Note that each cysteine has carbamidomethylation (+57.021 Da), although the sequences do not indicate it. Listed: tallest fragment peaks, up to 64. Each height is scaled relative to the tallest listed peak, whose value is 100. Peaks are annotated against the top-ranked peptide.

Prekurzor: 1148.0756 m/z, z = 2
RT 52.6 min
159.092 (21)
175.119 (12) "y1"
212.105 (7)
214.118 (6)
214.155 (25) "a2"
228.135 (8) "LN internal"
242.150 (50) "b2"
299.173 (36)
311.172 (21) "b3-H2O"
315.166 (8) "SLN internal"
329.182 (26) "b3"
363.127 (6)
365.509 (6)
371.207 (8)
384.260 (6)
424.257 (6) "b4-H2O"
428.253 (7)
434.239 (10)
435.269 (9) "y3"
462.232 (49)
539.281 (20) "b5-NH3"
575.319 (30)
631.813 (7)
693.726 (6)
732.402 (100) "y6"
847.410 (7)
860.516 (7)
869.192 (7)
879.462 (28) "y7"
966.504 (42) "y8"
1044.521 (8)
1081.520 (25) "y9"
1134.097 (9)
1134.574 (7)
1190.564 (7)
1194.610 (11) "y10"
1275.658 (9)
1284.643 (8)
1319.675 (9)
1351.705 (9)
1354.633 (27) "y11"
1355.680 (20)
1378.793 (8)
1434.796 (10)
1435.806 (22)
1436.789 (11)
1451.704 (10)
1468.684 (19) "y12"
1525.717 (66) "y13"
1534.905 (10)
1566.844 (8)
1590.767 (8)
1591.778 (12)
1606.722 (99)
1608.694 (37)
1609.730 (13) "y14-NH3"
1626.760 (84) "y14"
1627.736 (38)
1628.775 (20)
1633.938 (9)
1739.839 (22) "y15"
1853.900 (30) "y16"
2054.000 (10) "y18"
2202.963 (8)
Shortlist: {"LQSLNLTGNCLDSFPAELFR": 0.99}
Mass error: +0.1 ppm
Cleavages seen: 15 of 19
From protein: Leucine-rich repeat-containing protein 47 (LRRC47, Q8N1G4)
Protein positions: 155-174
Taxon: Homo sapiens
Precursor neutral mass: 2294.137 Da

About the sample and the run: Sampled organism(s): Homo sapiens. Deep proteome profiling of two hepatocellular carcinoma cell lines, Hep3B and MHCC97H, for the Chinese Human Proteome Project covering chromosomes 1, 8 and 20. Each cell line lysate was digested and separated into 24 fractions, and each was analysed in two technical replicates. Sample details: run type: fraction series; strain: Hep3B; material: cells; health: hepatocellular carcinoma; method: Q Exactive, data-dependent LC-MS/MS; fraction: fraction 16. The spectra were recorded with HCD fragmentation.